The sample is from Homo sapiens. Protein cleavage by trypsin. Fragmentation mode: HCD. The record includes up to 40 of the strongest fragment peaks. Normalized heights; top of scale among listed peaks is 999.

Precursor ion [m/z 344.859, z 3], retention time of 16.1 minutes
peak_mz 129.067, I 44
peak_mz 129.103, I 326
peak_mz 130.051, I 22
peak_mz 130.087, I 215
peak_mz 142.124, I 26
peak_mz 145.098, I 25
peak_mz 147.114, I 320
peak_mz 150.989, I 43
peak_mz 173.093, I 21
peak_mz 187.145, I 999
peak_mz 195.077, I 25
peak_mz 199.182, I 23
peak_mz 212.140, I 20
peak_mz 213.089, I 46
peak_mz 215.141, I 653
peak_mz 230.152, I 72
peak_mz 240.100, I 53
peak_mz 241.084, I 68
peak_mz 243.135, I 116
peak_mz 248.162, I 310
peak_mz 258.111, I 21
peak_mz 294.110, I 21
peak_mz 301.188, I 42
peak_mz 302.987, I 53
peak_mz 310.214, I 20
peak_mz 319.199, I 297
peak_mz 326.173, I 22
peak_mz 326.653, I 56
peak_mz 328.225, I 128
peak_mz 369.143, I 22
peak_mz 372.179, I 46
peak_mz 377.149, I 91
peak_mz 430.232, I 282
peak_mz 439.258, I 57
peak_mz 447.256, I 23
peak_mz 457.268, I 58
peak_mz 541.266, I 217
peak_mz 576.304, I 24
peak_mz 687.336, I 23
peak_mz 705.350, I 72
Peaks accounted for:
y1 +K	147.114
y2 +T	248.162
y3 +A	319.199
y4 +Q	447.256
y5 +E	576.304
y6 +E	705.350
b2 +TI	215.141
b3 +I	328.225
b4 +E	457.268
y1-18	129.103
y1-17	130.087
y2-18	230.152
y3-18	301.188
y4-17	430.232
y6-18	687.336
b3-18	310.214
b4-18	439.258
a2	187.145
int. AT-28	145.098
int. AT	173.093
int. EQ-18	240.100
int. IE	243.135
int. EQ	258.111
int. IEE	372.179
Match: TIIEEQATK [high, 99%]
Mods: none | Calculated monoisotopic mass: 1031.5499 Da | Matched intensity: 84% | Backbone bonds with an ion: 7 of 8 | From protein: Nuclear receptor-binding factor 2 (NRBF2, Q96F24) | Residues: 166-174 | Protein's organism: Homo sapiens | Precursor neutral mass: 1031.555 Da | Stretches of unproven order: T1-I2